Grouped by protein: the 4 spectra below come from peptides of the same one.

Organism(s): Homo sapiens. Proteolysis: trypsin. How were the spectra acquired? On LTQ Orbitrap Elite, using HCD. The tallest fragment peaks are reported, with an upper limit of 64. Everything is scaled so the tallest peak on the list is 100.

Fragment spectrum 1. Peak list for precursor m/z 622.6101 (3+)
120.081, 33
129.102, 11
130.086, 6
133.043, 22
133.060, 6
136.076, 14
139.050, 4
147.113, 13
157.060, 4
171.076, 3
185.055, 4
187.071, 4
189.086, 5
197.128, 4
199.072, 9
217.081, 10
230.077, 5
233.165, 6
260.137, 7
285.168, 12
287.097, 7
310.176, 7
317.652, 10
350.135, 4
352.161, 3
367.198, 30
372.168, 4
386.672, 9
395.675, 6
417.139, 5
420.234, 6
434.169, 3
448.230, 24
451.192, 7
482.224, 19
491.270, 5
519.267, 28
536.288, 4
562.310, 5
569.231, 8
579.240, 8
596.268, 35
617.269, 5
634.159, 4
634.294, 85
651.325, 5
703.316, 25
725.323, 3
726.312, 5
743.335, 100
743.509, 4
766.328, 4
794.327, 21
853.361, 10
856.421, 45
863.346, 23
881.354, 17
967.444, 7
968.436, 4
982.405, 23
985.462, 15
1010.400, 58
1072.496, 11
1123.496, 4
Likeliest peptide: RQYADC[Carbamidomethyl]SEIFNDGYK (99%)
Peaks accounted for:
- 743.335: y6+
- 634.294: b5+
- 1010.400: b8+
- 856.421: y7+
- 596.268: y5+
- 120.081: Imm-F
- 367.198: y3+
- 519.267: b4+
- 448.230: b3+
- 863.346: b7-H2O+
- 982.405: a8+
- 133.043: Imm-C(cam)
- 794.327: b6+
- 482.224: y4+
- 881.354: b7+
- 985.462: y8+
- 136.076: Imm-Y
- 147.113: y1+
- 285.168: b2+
- 1072.496: y9+
- 129.102: y1-H2O+
- 853.361: a7+
- 217.081: internal SE
- 317.652: b5++
- 199.072: internal SE-H2O
- 579.240: y5-NH3+
- 967.444: y8-H2O+
- 310.176: y2+
- 260.137: b4++
- 287.097: internal NDG
- 420.234: a3+
- 130.086: y1-NH3+
- 726.312: y6-NH3+
- 230.077: internal ND
- 617.269: b5-NH3+
- 491.270: a4+
- 189.086: internal SE-CO
- 766.328: a6+
- 187.071: internal AD
- 372.168: y6++
- 350.135: internal YAD
- 968.436: y8-NH3+
- 725.323: y6-H2O+
- 434.169: internal FNDG

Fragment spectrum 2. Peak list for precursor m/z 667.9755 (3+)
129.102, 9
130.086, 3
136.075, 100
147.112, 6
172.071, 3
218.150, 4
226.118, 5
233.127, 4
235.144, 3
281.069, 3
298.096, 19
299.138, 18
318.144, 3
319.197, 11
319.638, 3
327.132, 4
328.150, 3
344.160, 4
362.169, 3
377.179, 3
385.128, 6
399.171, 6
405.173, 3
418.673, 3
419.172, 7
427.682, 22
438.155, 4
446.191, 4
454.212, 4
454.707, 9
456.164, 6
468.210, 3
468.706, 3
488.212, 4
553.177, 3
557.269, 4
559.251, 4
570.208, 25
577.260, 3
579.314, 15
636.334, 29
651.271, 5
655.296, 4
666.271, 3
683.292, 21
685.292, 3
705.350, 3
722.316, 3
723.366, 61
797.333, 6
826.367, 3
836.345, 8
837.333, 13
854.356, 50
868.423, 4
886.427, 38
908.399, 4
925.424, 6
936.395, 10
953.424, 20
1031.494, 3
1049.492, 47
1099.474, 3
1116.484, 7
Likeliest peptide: C[Carbamidomethyl]HSANLNGVYYSGPYTAK (99%)
Peaks accounted for:
- 136.075: Imm-Y
- 723.366: y7+
- 854.356: b8+
- 1049.492: y9+
- 886.427: y8+
- 636.334: y6+
- 570.208: b5+
- 427.682: b8++
- 683.292: b6+
- 953.424: b9+
- 298.096: b2+
- 299.138: internal YY-CO
- 579.314: y5+
- 837.333: b8-NH3+
- 319.197: y3+
- 936.395: b9-NH3+
- 129.102: y1-H2O+
- 836.345: b8-H2O+
- 419.172: b8-NH3++
- 1116.484: b10+
- 399.171: b7++
- 925.424: a9+
- 797.333: b7+
- 385.128: b3+
- 456.164: b4+
- 147.112: y1+
- 218.150: y2+
- 344.160: internal PYT-H2O
- 655.296: a6+
- 438.155: b4-H2O+
- 327.132: internal YY
- 868.423: y8-H2O+
- 418.673: b8-H2O++
- 553.177: b5-NH3+
- 468.706: b9-NH3++
- 405.173: internal YSGP
- 172.071: internal NG
- 468.210: b9-H2O++
- 362.169: internal PYT
- 705.350: y7-H2O+
- 318.144: internal GPY
- 666.271: b6-NH3+
- 130.086: y1-NH3+

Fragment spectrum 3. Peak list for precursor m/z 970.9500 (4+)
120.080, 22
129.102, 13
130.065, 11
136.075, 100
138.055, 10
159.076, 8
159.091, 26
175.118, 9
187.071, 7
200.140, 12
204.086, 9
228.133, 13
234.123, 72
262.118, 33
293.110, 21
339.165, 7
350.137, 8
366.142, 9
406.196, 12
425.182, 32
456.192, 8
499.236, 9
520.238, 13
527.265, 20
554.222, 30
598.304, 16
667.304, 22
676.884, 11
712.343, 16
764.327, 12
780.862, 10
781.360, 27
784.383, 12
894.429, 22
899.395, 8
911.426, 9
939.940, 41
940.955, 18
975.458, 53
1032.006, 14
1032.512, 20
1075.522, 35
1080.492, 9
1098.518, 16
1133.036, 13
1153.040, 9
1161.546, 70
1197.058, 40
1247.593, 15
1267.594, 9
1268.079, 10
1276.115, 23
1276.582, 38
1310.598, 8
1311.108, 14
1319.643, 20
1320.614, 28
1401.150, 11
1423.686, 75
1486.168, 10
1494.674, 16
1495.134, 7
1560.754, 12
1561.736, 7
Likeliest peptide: NFYELNIGEYSGTAGDSLAGNFHPEVQWWASHQR (99%)
Peaks accounted for:
- 136.075: Imm-Y
- 1423.686: y11+
- 234.123: a2+
- 1161.546: y20++
- 975.458: y16++
- 939.940: y15++
- 1197.058: y21++
- 1075.522: y18++
- 262.118: b2+
- 425.182: b3+
- 554.222: b4+
- 781.360: b6+
- 159.091: Imm-W
- 1276.115: y23++
- 894.429: b7+
- 667.304: b5+
- 120.080: Imm-F
- 293.110: internal YE
- 527.265: y4+
- 1032.512: y17++ 13C
- 712.343: y11++
- 598.304: y5+
- 1098.518: y8+
- 1247.593: y22++
- 1311.108: y24-NH3++
- 1032.006: y17++
- 1133.036: y19++
- 228.133: internal LN
- 520.238: internal YELN
- 406.196: internal YEL
- 200.140: internal LN-CO
- 1560.754: y12+
- 764.327: b6-NH3+
- 784.383: y6+
- 1401.150: y25++
- 780.862: y12++
- 911.426: y14++
- 1080.492: b9+
- 175.118: y1+
- 1267.594: y23-NH3++
- 1153.040: y20-NH3++
- 1310.598: y24-H2O++
- 159.076: internal GT
- 187.071: internal GE

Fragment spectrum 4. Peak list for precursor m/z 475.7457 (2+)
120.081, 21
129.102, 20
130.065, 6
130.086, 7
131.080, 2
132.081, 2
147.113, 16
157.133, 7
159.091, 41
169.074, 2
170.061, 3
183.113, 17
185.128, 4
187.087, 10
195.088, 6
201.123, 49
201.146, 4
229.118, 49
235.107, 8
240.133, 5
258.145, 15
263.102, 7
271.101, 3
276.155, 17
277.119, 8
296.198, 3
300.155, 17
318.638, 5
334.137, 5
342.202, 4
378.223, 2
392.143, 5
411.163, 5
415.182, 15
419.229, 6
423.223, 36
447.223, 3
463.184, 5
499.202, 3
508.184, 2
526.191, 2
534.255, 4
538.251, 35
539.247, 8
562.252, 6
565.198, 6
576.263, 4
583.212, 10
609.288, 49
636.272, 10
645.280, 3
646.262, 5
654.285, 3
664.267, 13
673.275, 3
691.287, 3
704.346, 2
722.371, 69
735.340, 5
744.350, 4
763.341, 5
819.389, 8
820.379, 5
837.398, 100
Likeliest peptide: IDLADFEK (99%)
Peaks accounted for:
- 837.398: y7+
- 722.371: y6+
- 229.118: b2+
- 201.123: a2+
- 609.288: y5+
- 423.223: y3+
- 538.251: y4+
- 120.081: Imm-F
- 129.102: y1-H2O+
- 276.155: y2+
- 300.155: internal DLA
- 147.113: y1+
- 258.145: y2-H2O+
- 415.182: internal DLAD
- 819.389: y7-H2O+
- 235.107: internal DF-CO
- 277.119: internal FE
- 130.086: y1-NH3+
- 157.133: internal LA-CO
- 263.102: internal DF
- 334.137: internal ADF
- 392.143: internal DFE
- 463.184: internal ADFE
- 820.379: y7-NH3+
- 185.128: internal LA
- 342.202: b3+
- 447.223: internal LADF

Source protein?
Fibrinogen-like protein 1 (FGL1, Q08830).

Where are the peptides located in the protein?
RQYADCSEIFNDGYK (78-92), IDLADFEK (174-181), NFYELNIGEYSGTAGDSLAGNFHPEVQWWASHQR (198-231), CHSANLNGVYYSGPYTAK (261-278).

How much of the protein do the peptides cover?
covered=75; length=312 residues; coverage=24%